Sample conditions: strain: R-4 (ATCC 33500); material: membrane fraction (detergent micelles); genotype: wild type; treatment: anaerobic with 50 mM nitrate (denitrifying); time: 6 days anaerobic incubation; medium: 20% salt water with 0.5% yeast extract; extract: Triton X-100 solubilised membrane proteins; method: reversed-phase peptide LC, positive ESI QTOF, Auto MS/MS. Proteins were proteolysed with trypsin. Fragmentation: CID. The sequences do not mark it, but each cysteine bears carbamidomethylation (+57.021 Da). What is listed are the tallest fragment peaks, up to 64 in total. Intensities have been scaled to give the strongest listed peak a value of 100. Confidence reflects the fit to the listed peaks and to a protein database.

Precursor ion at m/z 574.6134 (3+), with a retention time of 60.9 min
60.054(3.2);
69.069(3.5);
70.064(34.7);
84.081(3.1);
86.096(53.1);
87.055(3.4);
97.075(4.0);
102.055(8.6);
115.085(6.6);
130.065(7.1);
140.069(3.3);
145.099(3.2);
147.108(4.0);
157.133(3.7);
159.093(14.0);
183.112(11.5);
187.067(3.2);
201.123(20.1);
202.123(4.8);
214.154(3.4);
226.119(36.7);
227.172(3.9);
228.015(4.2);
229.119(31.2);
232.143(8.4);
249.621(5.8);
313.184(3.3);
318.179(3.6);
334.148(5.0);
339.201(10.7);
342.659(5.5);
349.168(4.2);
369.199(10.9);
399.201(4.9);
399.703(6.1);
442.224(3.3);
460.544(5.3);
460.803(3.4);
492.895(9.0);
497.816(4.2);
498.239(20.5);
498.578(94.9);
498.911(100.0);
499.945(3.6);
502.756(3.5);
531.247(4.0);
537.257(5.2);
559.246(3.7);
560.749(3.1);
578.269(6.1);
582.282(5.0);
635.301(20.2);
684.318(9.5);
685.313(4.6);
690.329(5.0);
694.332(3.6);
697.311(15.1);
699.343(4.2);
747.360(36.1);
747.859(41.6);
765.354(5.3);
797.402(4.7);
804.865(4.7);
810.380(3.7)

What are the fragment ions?
70.064 = imm(P), 86.096 = imm(L/I), 87.055 = imm(N), 102.055 = imm(E), 159.093 = imm(W), 201.123 = a2, 229.119 = b2, 232.143 = y2, 249.621 = y4++, 334.148 = y5-NH3++, 339.201 = int PQI, 342.659 = y5++, 369.199 = y3, 399.201 = y6++, 498.239 = y4, 578.269 = y9++, 582.282 = int PQINE, 684.318 = y5, 690.329 = y11-NH3++, 697.311 = int PQINED, 747.360 = y12++, 747.859 = y12++ 13C, 765.354 = b13-H2O++, 797.402 = y6, 804.865 = y13++

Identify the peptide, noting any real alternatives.
LDPQINEDIWEHGR
Confidence in the match: 99%

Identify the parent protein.
Large ribosomal subunit protein eL31 (rpl31R, I3R0V9), residues 51 to 64.

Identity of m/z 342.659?
The ion at m/z 342.659 is y5++, corresponding to the last 5 residues (WEHGR), charge 2+.

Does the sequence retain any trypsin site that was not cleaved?
Zero missed sites.

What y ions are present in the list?
y2, y3, y4, y5, y6, y9, y12 and y13.